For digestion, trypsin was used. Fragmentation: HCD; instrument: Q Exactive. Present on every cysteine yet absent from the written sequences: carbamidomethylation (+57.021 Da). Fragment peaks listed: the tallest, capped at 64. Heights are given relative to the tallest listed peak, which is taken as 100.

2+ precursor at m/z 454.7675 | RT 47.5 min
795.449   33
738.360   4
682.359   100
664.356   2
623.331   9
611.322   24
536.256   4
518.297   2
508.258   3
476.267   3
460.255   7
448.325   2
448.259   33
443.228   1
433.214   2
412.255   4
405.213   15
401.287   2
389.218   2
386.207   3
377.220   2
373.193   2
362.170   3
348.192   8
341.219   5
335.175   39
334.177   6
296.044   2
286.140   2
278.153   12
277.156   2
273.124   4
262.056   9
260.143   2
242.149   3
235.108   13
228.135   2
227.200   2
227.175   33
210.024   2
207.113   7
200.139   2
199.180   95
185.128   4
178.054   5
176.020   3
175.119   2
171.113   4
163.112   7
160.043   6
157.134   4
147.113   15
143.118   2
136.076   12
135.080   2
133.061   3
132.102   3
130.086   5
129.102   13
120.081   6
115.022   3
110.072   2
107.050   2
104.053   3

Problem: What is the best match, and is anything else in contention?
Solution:
1. LLAYLGMK	99%

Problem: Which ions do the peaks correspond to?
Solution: [(104.053, "immonium M"), (129.102, "y1-H2O"), (130.086, "y1-NH3"), (136.076, "immonium Y"), (143.118, "internal LG-CO"), (147.113, "y1"), (157.134, "internal LA-CO"), (171.113, "internal LG"), (185.128, "internal LA"), (199.180, "a2"), (207.113, "internal AY-CO"), (227.175, "b2"), (235.108, "internal AY"), (260.143, "y2-H2O"), (277.156, "internal YL"), (278.153, "y2"), (334.177, "internal YLG"), (335.175, "y3"), (348.192, "internal LAY"), (405.213, "internal AYLG"), (448.259, "y4"), (611.322, "y5"), (682.359, "y6"), (795.449, "y7")]

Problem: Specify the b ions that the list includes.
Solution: b2.

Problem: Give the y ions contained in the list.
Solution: y1, y2, y3, y4, y5, y6 and y7.